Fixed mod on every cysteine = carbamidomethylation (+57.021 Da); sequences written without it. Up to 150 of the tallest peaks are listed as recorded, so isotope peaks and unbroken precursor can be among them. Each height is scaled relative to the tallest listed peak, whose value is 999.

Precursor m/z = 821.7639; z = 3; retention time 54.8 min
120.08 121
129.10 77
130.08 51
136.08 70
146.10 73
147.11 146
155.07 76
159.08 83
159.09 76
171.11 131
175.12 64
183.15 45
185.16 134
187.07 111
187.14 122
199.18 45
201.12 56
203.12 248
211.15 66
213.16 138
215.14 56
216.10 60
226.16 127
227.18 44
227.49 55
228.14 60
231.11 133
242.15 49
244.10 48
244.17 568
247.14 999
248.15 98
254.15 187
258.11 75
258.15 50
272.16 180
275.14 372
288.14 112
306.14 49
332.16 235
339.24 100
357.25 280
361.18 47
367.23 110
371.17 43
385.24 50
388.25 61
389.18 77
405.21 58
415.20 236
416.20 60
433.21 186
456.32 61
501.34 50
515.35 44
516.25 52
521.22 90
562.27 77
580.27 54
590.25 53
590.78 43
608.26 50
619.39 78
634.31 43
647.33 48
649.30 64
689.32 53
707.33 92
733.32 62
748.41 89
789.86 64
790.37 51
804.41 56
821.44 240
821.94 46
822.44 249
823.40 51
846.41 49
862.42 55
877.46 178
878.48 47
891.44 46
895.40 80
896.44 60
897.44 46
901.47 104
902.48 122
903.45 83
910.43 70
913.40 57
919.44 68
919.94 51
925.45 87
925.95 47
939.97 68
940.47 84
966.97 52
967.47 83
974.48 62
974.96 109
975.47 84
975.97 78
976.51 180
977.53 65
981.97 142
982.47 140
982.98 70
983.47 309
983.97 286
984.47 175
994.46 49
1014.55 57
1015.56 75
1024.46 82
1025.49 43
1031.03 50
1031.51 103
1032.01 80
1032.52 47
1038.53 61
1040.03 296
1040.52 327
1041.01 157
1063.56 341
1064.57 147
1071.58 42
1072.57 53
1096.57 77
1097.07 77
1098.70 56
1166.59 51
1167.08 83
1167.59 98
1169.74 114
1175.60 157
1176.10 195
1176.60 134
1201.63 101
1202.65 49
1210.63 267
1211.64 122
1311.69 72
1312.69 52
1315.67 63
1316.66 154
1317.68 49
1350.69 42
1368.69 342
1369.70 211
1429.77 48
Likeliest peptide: IGTIISSLNENLVNNLNDILQK plus a calcium ion in place of two protons (+37.947 Da), site not determined
ID confidence: 40%
Annotated peaks: 147.11 is y1; 388.25 is y3; 501.34 is y4; 1071.58 is y9; 896.44 is y15^2+; 939.97 is y16^2+; 983.47 is y17^2+; 1040.03 is y18^2+; 1096.57 is y19^2+; 1175.60 is y21^2+; 171.11 is b2; 272.16 is b3; 385.24 is b4; 129.10 is y1-H2O; 130.08 is y1-NH3; 258.15 is y2-NH3; 974.48 is y17-H2O^2+; 974.96 is y17-NH3^2+; 1031.51 is y18-NH3^2+; 1166.59 is y21-H2O^2+; 1167.08 is y21-NH3^2+; 254.15 is b3-H2O; 367.23 is b4-H2O; 244.17 is a3; 357.25 is a4; 940.47 is y16^2+ isotope; 975.47 is y17-NH3^2+ isotope; 975.97 is y17-NH3^2+ 2nd isotope; 983.97 is y17^2+ isotope; 984.47 is y17^2+ 2nd isotope; 1032.01 is y18-NH3^2+ isotope; 1040.52 is y18^2+ isotope; 1097.07 is y19^2+ isotope; 1167.59 is y21-NH3^2+ isotope; 1176.10 is y21^2+ isotope; 1176.60 is y21^2+ 2nd isotope

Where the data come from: The sample under study is from Bos taurus. Experimental condition: strain: Holstein; material: rumen epithelium. For digestion, trypsin was used. How were the spectra acquired? On Q Exactive HF, using HCD.